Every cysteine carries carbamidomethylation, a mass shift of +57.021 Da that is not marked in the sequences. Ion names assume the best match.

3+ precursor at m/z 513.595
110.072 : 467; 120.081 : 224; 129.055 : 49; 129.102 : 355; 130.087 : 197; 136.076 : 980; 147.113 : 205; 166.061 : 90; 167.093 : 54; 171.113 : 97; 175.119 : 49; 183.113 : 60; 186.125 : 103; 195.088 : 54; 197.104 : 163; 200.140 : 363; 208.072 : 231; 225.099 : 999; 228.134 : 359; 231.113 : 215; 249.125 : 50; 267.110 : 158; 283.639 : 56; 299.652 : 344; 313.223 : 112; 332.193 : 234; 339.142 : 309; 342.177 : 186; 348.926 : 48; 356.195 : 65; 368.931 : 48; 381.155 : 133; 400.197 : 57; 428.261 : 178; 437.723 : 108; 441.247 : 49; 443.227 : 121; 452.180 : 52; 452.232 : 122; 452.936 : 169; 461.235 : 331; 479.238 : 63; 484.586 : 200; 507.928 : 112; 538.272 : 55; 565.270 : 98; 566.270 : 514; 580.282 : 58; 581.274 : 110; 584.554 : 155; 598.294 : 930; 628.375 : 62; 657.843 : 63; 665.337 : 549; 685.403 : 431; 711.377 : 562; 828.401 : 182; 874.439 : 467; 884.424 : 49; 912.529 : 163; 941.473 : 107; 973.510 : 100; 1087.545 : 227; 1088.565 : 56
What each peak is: y1 at 147.113, y3 at 332.193, y4 at 461.235, y5 at 598.294, y5^2 at 299.652, y6 at 711.377, y6^2 at 356.195, y7 at 874.439, y7^2 at 437.723, y8 at 973.510, y9 at 1087.545, y11^2 at 657.843, y12^3 at 484.586, b2 at 225.099, b3 at 339.142, b4 at 452.232, b5 at 566.270, b5^2 at 283.639, b6 at 665.337, b7 at 828.401, b8 at 941.473, y1-H2O at 129.102, y1-NH3 at 130.087, y2-H2O at 200.140, y4-H2O at 443.227, y5-H2O at 580.282, y5-NH3 at 581.274, a2 at 197.104, a5 at 538.272, NI internal at 228.134, HE internal at 267.110, NIN internal at 342.177, HEN internal at 381.155, NINV internal at 441.247, HNIN internal at 479.238, immonium H at 110.072, immonium Y at 136.076
Possible peptides:
#1 SHNINVYIHENAK	99%
PTMs: none; Formula: C67H103N21O21; Theoretical neutral mass: 1537.7637 Da; Explained intensity: 77%; Taxon: Homo sapiens; Order not shown by the fragments: N11-A12

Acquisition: The analysed material came from Homo sapiens. Peptide fragmentation: HCD.